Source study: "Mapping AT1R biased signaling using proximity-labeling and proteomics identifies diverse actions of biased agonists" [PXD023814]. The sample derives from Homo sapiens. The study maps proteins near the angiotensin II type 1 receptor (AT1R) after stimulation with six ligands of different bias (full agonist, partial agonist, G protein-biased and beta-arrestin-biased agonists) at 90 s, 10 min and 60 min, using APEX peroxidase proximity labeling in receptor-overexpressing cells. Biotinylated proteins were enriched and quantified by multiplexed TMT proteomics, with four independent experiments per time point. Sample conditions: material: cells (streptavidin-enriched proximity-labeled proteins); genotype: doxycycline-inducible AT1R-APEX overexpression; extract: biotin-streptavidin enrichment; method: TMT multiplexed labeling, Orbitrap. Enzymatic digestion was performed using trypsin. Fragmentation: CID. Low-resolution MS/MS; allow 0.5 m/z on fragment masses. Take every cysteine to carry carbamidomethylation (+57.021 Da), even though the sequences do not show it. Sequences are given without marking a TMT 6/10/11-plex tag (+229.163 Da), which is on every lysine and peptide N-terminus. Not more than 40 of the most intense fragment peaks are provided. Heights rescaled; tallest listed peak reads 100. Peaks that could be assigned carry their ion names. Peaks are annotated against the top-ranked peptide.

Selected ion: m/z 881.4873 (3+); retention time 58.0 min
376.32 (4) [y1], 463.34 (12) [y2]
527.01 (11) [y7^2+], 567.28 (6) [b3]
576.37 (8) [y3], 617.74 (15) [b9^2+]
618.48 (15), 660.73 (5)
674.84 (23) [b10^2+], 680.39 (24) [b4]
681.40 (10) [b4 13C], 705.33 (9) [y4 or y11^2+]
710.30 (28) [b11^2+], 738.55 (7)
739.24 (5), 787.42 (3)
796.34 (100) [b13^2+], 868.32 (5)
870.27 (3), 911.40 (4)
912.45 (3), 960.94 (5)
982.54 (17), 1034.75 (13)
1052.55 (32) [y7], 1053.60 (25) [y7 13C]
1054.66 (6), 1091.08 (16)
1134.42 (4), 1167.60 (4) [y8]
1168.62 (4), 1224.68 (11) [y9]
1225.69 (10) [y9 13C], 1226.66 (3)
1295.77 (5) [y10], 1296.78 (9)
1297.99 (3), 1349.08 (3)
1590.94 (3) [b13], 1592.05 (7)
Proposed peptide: SLHIPLTQDIAGDPSYEISK
Match confidence: 99%
Elemental formula: C113[13C]8H194N26[15N]2O37 | Mass error: +1.2 ppm | Bond coverage: 10 of 19 | Species: Homo sapiens | Residues the ladder does not order: S1-H3, P5-D9, P14-E17